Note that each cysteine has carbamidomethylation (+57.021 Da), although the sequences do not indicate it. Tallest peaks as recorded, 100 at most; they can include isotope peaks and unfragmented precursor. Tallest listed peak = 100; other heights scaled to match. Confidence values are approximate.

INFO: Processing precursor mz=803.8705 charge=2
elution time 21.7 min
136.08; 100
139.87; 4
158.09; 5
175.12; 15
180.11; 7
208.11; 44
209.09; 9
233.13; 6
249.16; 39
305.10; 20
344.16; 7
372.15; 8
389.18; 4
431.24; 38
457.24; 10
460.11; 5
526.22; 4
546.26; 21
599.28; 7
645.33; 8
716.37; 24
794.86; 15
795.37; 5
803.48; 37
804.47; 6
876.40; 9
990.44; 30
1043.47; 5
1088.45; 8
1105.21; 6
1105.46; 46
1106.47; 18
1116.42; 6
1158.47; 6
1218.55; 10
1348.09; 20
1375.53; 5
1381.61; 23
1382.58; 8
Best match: QPYIDNCAVDQQR (99%)
Calculated monoisotopic mass: 1605.7206 Da
Mass error: +3.7 ppm
Intensity explained: 69%
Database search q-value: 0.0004
Source protein: HMG box domain-containing protein (SMACR_04352, A0A8S9A3V6)
Organism: Sordaria macrospora
Neutral mass: 1605.726 Da
Order not fixed by the main ion series: Q1-P2
Ion assignments: 175.12 y1 | 431.24 y3 | 546.26 y4 | 645.33 y5 | 716.37 y6 | 876.40 y7 | 990.44 y8 | 1105.46 y9 | 1218.55 y10 | 1381.61 y11 | 389.18 b3 | 158.09 y1-NH3 | 1088.45 y9-NH3 | 208.11 b2-H2O | 209.09 b2-NH3 | 372.15 b3-NH3 | 599.28 b5-H2O | 794.86 precursor-H2O++ | 136.08 imm. Y | 795.37 precursor-H2O++ iso1 | 1106.47 y9 iso1

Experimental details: The sample derives from Sordaria macrospora. Sample conditions: genotype: wild type; medium: SWG medium. Proteins were proteolysed with trypsin. Fragmentation: HCD; instrument: Q Exactive HF.